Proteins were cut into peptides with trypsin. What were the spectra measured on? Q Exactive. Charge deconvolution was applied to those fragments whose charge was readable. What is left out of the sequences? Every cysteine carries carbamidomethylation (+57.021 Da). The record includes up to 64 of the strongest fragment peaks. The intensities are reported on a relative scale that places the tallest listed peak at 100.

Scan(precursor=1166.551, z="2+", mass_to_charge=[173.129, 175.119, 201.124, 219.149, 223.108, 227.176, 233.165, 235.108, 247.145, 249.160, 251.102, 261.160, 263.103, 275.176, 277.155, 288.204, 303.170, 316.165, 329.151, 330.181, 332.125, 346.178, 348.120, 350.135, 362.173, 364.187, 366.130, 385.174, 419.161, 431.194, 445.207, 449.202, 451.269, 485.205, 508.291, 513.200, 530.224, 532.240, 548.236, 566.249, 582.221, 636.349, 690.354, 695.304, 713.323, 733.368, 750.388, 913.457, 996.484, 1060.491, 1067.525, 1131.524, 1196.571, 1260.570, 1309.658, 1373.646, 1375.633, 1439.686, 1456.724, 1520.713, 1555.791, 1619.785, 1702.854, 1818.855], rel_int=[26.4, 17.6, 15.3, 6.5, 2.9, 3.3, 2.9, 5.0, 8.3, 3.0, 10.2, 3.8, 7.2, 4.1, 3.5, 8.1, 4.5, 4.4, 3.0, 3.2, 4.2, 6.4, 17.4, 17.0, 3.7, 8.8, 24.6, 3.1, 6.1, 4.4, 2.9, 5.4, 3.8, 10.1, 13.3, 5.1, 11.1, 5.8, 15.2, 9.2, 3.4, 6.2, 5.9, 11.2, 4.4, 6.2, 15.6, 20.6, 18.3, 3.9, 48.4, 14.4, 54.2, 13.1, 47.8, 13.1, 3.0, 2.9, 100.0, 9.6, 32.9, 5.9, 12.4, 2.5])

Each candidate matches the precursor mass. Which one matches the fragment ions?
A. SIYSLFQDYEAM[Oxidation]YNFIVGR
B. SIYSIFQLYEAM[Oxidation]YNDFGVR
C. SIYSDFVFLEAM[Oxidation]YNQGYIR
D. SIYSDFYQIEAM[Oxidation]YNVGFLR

Option: C; peptide: SIYSDFVFLEAM[Oxidation]YNQGYIR. Count the b and y ions that match: 3 for A, 3 for B, 17 for C and 8 for D.

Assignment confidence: 99%
Annotation: y12-CH4SO+ = 1456.724, y10-CH4SO+ = 1196.571, y9-CH4SO+ = 1067.525, y11-CH4SO+ = 1309.658, y13-CH4SO+ = 1555.791, a2+ = 173.129, internal YSD = 366.130, y7+ = 913.457, y1+ = 175.119, internal YSD-H2O = 348.120, internal SDF = 350.135, y6+ = 750.388, b2+ = 201.124, b5-H2O+ = 548.236, y9+ = 1131.524, y4+ = 508.291, y10+ = 1260.570, y11+ = 1373.646, y14-CH4SO+ = 1702.854, b6-H2O+ = 695.304, y12+ = 1520.713, b5+ = 566.249, b3+ = 364.187, y2+ = 288.204, b3-H2O+ = 346.178, y6-NH3+ = 733.368, y5+ = 636.349, y13+ = 1619.785, internal SDFV = 449.202, internal YSDF = 513.200, b6+ = 713.323, internal SDF-H2O = 332.125, y8+ = 1060.491, y3+ = 451.269, internal DFV = 362.173